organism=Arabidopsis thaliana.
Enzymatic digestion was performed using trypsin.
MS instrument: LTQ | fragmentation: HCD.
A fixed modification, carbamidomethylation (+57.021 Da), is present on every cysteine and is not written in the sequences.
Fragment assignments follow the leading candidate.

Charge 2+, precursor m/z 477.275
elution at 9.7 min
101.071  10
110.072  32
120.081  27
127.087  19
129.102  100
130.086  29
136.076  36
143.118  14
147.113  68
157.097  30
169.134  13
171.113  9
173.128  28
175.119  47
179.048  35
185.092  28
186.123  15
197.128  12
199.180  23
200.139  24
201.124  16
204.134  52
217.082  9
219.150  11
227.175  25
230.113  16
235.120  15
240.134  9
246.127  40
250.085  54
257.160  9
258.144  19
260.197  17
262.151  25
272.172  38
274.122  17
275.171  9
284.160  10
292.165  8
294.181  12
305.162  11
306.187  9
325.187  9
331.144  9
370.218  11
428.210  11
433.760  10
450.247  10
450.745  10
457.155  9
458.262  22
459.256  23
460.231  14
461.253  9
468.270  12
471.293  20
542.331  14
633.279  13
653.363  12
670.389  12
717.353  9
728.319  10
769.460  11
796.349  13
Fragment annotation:
101.071	imm Q
129.102	y1-H2O
130.086	y1-NH3
147.113	y1
157.097	a2
185.092	b2
257.160	y2-H2O
258.144	y2-NH3
275.171	y2
284.160	b3
325.187	int(PVQ)
433.760	y8 2+
468.270	p-H2O 2+
471.293	y4
542.331	y5
653.363	y6-NH3
670.389	y6
769.460	y7
Match: SPVQAPVQK, firm, 99%
Modified residues: none
Formula: C42H72N12O13
Calculated monoisotopic mass: 952.5342 Da
Matched intensity: 32%
Cleavages seen: 7 of 8
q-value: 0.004
Observed mass: 952.535 Da
Residues the ladder does not order: P6-V7